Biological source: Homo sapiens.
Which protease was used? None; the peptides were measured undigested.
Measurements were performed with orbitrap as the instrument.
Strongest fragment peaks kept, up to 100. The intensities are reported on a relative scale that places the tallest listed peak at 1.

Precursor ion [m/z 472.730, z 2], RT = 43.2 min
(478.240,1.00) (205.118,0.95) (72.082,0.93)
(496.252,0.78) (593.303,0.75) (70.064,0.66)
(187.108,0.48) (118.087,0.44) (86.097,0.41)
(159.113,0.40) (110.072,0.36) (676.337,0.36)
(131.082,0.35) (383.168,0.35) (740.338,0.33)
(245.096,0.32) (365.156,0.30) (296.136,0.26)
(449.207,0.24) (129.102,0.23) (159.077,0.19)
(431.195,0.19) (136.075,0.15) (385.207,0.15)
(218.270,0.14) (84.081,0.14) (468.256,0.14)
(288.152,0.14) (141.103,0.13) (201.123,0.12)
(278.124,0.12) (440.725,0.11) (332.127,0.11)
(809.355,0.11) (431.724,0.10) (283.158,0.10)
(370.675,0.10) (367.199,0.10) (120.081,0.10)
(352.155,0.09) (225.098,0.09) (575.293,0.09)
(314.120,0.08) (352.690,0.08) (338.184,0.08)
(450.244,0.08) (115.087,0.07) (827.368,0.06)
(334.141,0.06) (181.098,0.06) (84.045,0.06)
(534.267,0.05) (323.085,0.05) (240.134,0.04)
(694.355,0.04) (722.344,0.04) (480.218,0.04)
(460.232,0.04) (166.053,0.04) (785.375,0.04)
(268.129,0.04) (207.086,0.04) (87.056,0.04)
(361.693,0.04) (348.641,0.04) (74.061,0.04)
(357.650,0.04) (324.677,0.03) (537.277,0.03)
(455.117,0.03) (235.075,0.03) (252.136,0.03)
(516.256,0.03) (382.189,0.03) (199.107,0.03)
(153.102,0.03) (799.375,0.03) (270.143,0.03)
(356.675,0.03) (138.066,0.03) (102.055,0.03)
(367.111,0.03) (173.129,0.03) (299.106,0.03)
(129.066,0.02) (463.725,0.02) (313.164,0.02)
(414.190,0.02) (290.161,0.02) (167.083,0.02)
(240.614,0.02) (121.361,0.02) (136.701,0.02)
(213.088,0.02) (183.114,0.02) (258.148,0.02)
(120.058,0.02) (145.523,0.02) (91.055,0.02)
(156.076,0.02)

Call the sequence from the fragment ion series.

Precursor m/z 472.730, charge 2+, neutral mass 943.445 Da.

y ladder, starting at 19.018 for water plus a proton, read from the C-terminus:
y1 118.087: +99.069 = V
y2 205.118: +87.031 = S
y3 352.155: +147.037 = M(+15.99)
y4 449.207: +97.052 = P
Gap between the last y ion and the whole peptide (MH+): 495.25 = an unread stretch

The b series goes from the N-terminus, and its starting value is a proton (1.007):
b2 159.077: +158.070 = perhaps A + S, or G + T (order unknown)
b3 296.136: +137.059 = H
b4 383.168: +87.032 = S
b5 496.252: +113.084 = L/I
b6 593.303: +97.051 = P
b7 740.338: +147.035 = M(+15.99)
b8 827.368: +87.030 = S
Remaining mass between the last b ion and MH+ - H2O: 99.07 = V

These singly charged ions give only part of the sequence: (158.070 Da)HSLPM[Oxidation]SV. Any L could be I.

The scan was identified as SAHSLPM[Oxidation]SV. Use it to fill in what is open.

- SA: calculated 158.069, observed 158.070
The whole peptide comes to 943.443 Da, against 943.445 measured.

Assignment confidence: very high, 99%
Fragment annotation: 70.064 (imm(P)); 72.082 (imm(V)); 86.097 (imm(L/I)); 110.072 (imm(H)); 118.087 (y1); 131.082 (a2); 159.077 (b2); 173.129 (internal-SL-CO); 183.114 (internal-SL-H2O); 187.108 (y2-H2O); 201.123 (internal-SL); 205.118 (y2); 207.086 (internal-HS-H2O); 225.098 (internal-HS); 235.075 (internal-M[Oxidation]S); 245.096 (internal-PM[Oxidation]); 278.124 (b3-H2O); 288.152 (b6-H2O 2+); 296.136 (b3); 314.120 (internal-PM[Oxidation]S-H2O); 332.127 (internal-PM[Oxidation]S); 334.141 (y3-H2O); 338.184 (internal-HSL); 352.155 (y3); 365.156 (b4-H2O); 370.675 (b7 2+); 383.168 (b4); 385.207 (y4-CH4SO); 414.190 (b8 2+); 431.195 (y4-H2O); 449.207 (y4); 463.725 (prec-H2O 2+); 468.256 (a5); 478.240 (b5-H2O); 496.252 (b5); 575.293 (b6-H2O); 593.303 (b6); 676.337 (b7-CH4SO); 740.338 (b7); 799.375 (a8); 809.355 (b8-H2O); 827.368 (b8)